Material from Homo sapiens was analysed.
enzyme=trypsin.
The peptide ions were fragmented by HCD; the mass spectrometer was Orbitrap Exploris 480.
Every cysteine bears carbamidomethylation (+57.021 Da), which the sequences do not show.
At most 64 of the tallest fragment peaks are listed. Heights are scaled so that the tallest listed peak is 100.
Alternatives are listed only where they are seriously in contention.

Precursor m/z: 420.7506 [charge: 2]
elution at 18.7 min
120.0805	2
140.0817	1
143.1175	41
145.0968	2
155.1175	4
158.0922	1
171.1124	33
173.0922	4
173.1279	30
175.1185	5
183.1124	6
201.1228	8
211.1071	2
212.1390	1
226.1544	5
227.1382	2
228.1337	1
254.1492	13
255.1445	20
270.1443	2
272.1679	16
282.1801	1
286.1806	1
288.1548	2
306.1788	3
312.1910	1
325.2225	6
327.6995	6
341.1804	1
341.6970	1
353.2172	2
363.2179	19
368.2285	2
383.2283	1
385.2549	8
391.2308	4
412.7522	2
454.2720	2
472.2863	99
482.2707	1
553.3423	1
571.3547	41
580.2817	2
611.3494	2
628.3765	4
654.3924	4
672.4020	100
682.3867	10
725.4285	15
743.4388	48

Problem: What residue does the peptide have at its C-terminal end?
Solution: Arginine, R.

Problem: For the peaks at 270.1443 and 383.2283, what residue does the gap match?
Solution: The residue matching the gap of 113.0840 is leucine or isoleucine (L/I), residue mass 113.0841.

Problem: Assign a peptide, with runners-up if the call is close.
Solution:
  PATISVPR (0.99)

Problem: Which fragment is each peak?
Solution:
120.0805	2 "?"
140.0817	1 "?"
143.1175	41 "?"
145.0968	2 "internal AT-CO"
155.1175	4 "?"
158.0922	1 "y_1-NH3"
171.1124	33 "?"
173.0922	4 "internal AT"
173.1279	30 "internal IS-CO"
175.1185	5 "y_1"
183.1124	6 "internal IS-H2O"
201.1228	8 "internal IS"
211.1071	2 "?"
212.1390	1 "?"
226.1544	5 "?"
227.1382	2 "?"
228.1337	1 "?"
254.1492	13 "?"
255.1445	20 "y_2-NH3"
270.1443	2 "b_3"
272.1679	16 "y_2"
282.1801	1 "?"
286.1806	1 "y_5(2+)"
288.1548	2 "?"
306.1788	3 "?"
312.1910	1 "?"
325.2225	6 "?"
327.6995	6 "y_6-H2O(2+)"
341.1804	1 "?"
341.6970	1 "?"
353.2172	2 "?"
363.2179	19 "y_7-H2O(2+)"
368.2285	2 "?"
383.2283	1 "b_4"
385.2549	8 "?"
391.2308	4 "?"
412.7522	2 "?"
454.2720	2 "?"
472.2863	99 "?"
482.2707	1 "?"
553.3423	1 "y_5-H2O"
571.3547	41 "y_5"
580.2817	2 "?"
611.3494	2 "?"
628.3765	4 "?"
654.3924	4 "y_6-H2O"
672.4020	100 "y_6"
682.3867	10 "?"
725.4285	15 "y_7-H2O"
743.4388	48 "y_7"

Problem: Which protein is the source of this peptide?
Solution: Dynein axonemal heavy chain 3 (DNAH3, Q8TD57), residues 132 to 139.

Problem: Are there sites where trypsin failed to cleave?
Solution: Zero.